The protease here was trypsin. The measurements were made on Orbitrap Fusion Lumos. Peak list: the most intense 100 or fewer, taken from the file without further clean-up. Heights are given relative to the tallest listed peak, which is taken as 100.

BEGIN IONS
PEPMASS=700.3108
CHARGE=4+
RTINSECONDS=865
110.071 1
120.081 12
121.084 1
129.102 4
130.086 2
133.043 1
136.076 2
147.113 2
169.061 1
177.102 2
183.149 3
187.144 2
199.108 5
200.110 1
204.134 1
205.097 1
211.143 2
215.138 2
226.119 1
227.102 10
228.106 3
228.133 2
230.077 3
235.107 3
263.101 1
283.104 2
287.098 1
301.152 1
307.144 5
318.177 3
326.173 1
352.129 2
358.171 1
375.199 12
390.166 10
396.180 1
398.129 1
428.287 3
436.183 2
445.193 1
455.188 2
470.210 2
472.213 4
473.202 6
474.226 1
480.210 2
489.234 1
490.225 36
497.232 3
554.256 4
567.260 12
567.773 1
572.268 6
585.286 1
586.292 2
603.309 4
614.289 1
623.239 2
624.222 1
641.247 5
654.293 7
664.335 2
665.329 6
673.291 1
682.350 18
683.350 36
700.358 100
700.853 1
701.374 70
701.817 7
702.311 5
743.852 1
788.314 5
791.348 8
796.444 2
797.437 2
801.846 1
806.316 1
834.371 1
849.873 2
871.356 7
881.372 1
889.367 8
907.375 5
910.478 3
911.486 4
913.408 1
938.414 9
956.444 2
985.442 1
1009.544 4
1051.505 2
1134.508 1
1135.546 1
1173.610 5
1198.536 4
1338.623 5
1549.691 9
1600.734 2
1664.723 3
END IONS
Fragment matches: y1 147.11, y2 307.14, y3 470.21, y4 567.26, y5 654.29, y6 791.35, y6^2 396.18, y7 938.41, y8 1051.51, y9 1198.54, y12 1549.69, y13 1664.72, b8 907.38, b10 1134.51, y1-H2O 129.10, y1-NH3 130.09, y11-CH4SO 1338.62, y13-CH4SO 1600.73, y14-NH3^2 881.37, b2-H2O 169.06, b3-H2O 283.10, b4-H2O 398.13, b6-H2O 641.25, b7-H2O 788.31, b8-H2O 889.37, b8-H2O^2 445.19, int GND 287.10, int NDK 358.17, int NDKD 473.20, imm. H 110.07, imm. F 120.08, imm. C(cam) 133.04, imm. Y 136.08, imm. F 13C 121.08
Candidate: EGNDKDFTLNDFGFM[+15.9949]IFHSPYC[+57.0215]K
How sure: 99%
Formula: C126H176N30O39S2
Precursor error: -0.4 ppm
Cleavages seen: 12 of 22
Residues the ladder does not order: E1-T8, L9-N10, F12-F14